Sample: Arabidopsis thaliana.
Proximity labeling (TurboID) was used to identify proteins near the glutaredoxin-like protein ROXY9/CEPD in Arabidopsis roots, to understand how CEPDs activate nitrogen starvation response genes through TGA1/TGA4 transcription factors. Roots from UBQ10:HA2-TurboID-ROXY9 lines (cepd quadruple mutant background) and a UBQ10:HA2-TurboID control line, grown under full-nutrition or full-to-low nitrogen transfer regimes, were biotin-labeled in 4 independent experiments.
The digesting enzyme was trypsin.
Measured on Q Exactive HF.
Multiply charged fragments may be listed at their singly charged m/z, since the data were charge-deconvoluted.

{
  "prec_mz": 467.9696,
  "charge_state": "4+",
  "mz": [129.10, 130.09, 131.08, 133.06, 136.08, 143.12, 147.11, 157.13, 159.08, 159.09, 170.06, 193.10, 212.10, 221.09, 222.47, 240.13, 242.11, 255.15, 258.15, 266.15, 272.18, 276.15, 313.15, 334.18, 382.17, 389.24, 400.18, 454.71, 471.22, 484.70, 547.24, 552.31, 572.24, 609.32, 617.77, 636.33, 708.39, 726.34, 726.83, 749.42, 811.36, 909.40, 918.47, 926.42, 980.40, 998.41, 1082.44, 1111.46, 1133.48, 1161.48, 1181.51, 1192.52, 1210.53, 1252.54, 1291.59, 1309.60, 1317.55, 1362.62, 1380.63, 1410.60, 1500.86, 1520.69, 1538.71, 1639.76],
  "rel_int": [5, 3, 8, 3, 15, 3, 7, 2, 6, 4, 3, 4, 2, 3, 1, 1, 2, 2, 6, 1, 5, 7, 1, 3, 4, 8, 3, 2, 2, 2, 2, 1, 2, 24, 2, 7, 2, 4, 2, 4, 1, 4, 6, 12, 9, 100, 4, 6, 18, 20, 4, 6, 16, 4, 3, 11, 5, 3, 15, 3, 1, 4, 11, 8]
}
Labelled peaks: 147.11 [y1+] | 276.15 [y2+] | 389.24 [y3+] | 552.31 [y4+] | 609.32 [y5+] | 1111.46 [y9+] | 1210.53 [y10+] | 1309.60 [y11+] | 1380.63 [y12+] | 726.34 [y13++] | 1538.71 [y14+] | 1639.76 [y15+] | 159.08 [b2+] | 998.41 [b11+] | 1161.48 [b12+] | 1317.55 [b14+] | 129.10 [y1-H2O+] | 130.09 [y1-NH3+] | 258.15 [y2-H2O+] | 1192.52 [y10-H2O+] | 1291.59 [y11-H2O+] | 1362.62 [y12-H2O+] | 1520.69 [y14-H2O+] | 212.10 [b3-H2O+] | 313.15 [b4-H2O+] | 400.18 [b5-H2O+] | 471.22 [b6-H2O+] | 980.40 [b11-H2O+] | 131.08 [a2+] | 1133.48 [a12+] | 193.10 [int. GY-CO] | 221.09 [int. GY] | 334.18 [int. GYL] | 136.08 [imm Y]
Best candidate: ASATSAAVVSDYVGYLEK, carrying a calcium ion in place of two protons (+37.947 Da) at an undetermined site - 90%